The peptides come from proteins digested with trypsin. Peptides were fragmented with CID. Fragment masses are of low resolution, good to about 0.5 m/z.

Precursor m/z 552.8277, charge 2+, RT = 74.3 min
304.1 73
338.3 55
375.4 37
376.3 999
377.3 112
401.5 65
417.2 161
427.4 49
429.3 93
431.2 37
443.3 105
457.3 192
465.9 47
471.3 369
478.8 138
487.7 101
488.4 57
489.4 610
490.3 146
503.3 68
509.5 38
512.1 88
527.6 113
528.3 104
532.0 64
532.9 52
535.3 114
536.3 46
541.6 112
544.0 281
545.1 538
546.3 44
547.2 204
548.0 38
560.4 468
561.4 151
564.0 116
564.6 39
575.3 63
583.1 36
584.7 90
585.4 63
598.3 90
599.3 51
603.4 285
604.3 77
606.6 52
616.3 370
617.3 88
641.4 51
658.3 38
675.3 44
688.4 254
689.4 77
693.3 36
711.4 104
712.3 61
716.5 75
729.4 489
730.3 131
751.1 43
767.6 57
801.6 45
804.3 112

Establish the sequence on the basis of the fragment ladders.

Neutral precursor mass: 1103.641 Da, from m/z 552.8277 at charge 2+.

y ladder, starting at 19.018 for water plus a proton, read from the C-terminus:
y1 376.3: +357.3 = K(+229.16)
y2 489.4: +113.1 = L/I
y3 560.4: +71.0 = A
y4 688.4: +128.0 = Q
y5 801.6: +113.2 = L/I
What is left from the last y ion to MH+: 303.0 = a gap consistent with F + R, or M(+15.99) + R

We read the b series from the N-terminus, starting from a proton (1.007):
b(n) 304.1: +303.1 = a gap consistent with F + R, or M(+15.99) + R
b(n) 417.2: +113.1 = L/I
b(n) 545.1: +127.9 = Q
b(n) 616.3: +71.2 = A
b(n) 729.4: +113.1 = L/I
What is left from the last b ion to MH+ less water: 357.2 = K(+229.16)

That gives [303.1]LQALK(+229.16); these steps do not settle the rest. I and L are not distinguished.

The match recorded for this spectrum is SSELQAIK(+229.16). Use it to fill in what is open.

SSE accounts for the 303.1 gap (calc. 303.107).
Calculated mass 1103.639 Da; observed 1103.641 Da.

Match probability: 99%
Ion assignments:
mz,ion
376.3,y1
489.4,y2
560.4,y3
688.4,y4
801.6,y5
304.1,b3
417.2,b4
545.1,b5
616.3,b6
729.4,b7
471.3,y2-H2O
528.3,b5-NH3
598.3,b6-H2O
711.4,b7-H2O
544.0,precursor-H2O 2+
377.3,y1 isotope
490.3,y2 isotope
546.3,b5 isotope
561.4,y3 isotope
617.3,b6 isotope
689.4,y4 isotope
730.3,b7 isotope